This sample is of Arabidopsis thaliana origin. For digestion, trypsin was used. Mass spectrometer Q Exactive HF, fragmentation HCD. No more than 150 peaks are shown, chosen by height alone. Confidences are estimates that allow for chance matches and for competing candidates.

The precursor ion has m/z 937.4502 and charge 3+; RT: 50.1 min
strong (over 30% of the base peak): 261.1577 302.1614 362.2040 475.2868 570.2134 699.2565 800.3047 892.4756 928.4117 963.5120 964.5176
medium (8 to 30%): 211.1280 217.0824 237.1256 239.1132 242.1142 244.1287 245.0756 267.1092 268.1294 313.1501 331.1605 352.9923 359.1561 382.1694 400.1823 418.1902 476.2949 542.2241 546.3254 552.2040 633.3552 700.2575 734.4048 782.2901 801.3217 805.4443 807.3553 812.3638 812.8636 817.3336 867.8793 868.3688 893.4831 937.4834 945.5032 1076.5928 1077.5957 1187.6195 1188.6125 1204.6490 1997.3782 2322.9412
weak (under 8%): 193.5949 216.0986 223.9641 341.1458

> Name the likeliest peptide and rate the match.
DESTHETKPSTYTEQLASATSAITNK
Est. probability: 0.99

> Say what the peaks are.
216.0986 -> int(TN), 217.0824 -> a2, 239.1132 -> int(TH), 244.1287 -> y2-NH3, 245.0756 -> b2, 261.1577 -> y2, 267.1092 -> int(HE), 331.1605 -> int(ASAT), 341.1458 -> int(TEQ-H2O), 359.1561 -> int(TEQ), 362.2040 -> y3, 475.2868 -> y4, 476.2949 -> y4 isotope, 542.2241 -> a5, 546.3254 -> y5, 552.2040 -> b5-H2O, 570.2134 -> b5, 633.3552 -> y6, 699.2565 -> b6, 700.2575 -> b6 isotope, 734.4048 -> y7, 782.2901 -> b7-H2O, 800.3047 -> b7, 805.4443 -> y8, 867.8793 -> b15++, 892.4756 -> y9, 893.4831 -> y9 isotope, 928.4117 -> b8, 945.5032 -> y10-H2O, 963.5120 -> y10, 964.5176 -> y10 isotope, 1076.5928 -> y11, 1077.5957 -> y11 isotope, 1187.6195 -> y12-NH3, 1188.6125 -> y12-NH3 isotope, 1204.6490 -> y12